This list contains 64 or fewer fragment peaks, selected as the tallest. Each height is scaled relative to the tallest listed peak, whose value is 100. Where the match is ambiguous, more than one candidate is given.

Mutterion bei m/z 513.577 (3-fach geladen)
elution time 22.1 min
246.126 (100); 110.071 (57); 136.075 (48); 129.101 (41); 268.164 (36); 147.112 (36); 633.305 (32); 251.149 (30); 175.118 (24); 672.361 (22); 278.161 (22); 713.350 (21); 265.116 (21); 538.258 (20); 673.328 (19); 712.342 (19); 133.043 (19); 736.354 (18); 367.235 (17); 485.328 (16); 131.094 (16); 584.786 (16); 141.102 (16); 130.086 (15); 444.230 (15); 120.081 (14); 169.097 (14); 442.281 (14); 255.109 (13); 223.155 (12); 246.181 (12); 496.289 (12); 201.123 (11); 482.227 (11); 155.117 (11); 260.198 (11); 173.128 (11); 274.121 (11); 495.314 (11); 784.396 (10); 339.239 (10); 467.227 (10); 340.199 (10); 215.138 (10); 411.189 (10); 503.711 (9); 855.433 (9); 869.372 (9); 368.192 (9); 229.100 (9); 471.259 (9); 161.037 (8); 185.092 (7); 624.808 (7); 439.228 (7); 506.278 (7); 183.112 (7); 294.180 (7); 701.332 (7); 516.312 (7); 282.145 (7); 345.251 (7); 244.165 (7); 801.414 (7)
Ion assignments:
y1+ 147.112
y2+ 260.198
y6+ 713.350
y7+ 784.396
y8+ 855.433
y11++ 584.786
y12++ 633.305
b2+ 274.121
y1-H2O+ 129.101
y1-NH3+ 130.086
y12-NH3++ 624.808
a1+ 133.043
a2+ 246.126
internal-PPS 282.145
internal-PPSE 411.189
internal-PPSEA 482.227
immonium H 110.071
Top hit: C[+57.0215]LPPSEAASDNHLK
How sure: near certain
PTMs: carbamidomethylation on C1
Elemental formula: C64H103N19O23S
Monoisotopic mass: 1537.7195 Da
Intensity explained: 39%
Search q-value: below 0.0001
From protein: Elongin-A (ELOA, Q14241)
Neutral mass: 1537.709 Da
Order not fixed by the main ion series: C1-L2, P4-E6, S9-H12

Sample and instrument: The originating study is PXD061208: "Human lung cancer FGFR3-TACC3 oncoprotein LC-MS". The sample derives from Homo sapiens. Conditions of this sample: strain: A549; material: cell lysate immunoprecipitate; extract: anti-FLAG immunoprecipitation. Digestion was done with trypsin. MS/MS on Orbitrap Exploris 480, fragmentation by HCD.